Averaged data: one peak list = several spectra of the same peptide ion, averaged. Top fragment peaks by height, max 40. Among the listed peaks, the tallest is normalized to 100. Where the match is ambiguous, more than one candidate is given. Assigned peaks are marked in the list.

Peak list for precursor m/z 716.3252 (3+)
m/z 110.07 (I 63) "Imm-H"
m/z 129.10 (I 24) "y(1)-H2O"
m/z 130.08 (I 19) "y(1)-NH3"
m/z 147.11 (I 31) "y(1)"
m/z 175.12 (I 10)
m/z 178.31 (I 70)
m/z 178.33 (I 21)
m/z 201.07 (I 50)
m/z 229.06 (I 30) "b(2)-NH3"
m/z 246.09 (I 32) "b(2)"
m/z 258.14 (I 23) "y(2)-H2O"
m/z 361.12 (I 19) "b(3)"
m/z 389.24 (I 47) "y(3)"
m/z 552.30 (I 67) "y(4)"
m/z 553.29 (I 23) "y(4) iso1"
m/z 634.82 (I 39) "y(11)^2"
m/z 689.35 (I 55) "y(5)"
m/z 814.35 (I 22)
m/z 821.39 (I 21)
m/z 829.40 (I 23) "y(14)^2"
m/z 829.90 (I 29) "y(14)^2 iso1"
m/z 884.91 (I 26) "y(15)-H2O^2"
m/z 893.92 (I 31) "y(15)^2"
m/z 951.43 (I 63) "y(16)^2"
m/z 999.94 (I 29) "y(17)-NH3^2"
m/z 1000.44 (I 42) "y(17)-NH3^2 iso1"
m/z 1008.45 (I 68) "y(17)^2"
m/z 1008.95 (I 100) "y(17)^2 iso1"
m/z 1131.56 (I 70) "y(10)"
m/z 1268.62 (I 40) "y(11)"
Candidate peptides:
- MNDENFQHGGTNIHYLEK (0.99)
PTMs: none
Explained intensity: 84%
Bonds covered: 10 of 17
Source protein: Biotin carboxylase (accC, P24182)
Residues: 425-442

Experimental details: Material from Escherichia coli was analysed. The experiment used HCD for fragmentation.